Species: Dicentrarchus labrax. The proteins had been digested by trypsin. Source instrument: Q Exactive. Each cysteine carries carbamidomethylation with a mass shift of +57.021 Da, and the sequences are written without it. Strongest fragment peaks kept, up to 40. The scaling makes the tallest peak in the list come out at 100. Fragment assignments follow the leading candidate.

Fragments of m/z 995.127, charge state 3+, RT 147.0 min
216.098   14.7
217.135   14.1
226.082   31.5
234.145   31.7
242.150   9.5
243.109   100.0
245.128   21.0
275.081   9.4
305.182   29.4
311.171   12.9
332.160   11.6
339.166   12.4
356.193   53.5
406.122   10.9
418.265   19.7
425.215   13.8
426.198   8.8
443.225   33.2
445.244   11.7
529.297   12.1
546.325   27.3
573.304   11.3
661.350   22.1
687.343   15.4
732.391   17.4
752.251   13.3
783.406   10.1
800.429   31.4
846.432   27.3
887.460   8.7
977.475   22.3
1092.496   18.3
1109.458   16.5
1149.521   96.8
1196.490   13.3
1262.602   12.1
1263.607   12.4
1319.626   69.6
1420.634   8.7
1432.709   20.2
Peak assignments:
216.098 → internal-SQ
217.135 → internal-PF-CO
226.082 → b2-NH3
234.145 → y2
242.150 → internal-QI
243.109 → b2
245.128 → internal-PF
275.081 → internal-CN
305.182 → y3
332.160 → internal-SPF
339.166 → b3-NH3
356.193 → b3
406.122 → internal-MCN
418.265 → y4
425.215 → b4-H2O
426.198 → b4-NH3
443.225 → b4
445.244 → internal-ISPF
529.297 → y5-NH3
546.325 → y5
573.304 → internal-PFISQ
661.350 → y6
687.343 → b6
732.391 → y7
783.406 → b7-NH3
800.429 → b7
846.432 → y8
887.460 → b8
977.475 → y9
1092.496 → y10
1149.521 → y11
1262.602 → y12
1263.607 → y12 iso1
1319.626 → y13
1420.634 → b12
1432.709 → y14
Best hit: NQISPFISQMCNMLGLGDMNADQLASK (0.99)
Modified residues: only the fixed ones
Calculated monoisotopic mass: 2982.3708 Da
Share of listed intensity explained: 94%
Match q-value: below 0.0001
Residues the ladder does not order: N1-Q2, P5-F6, Q9-N12, S26-K27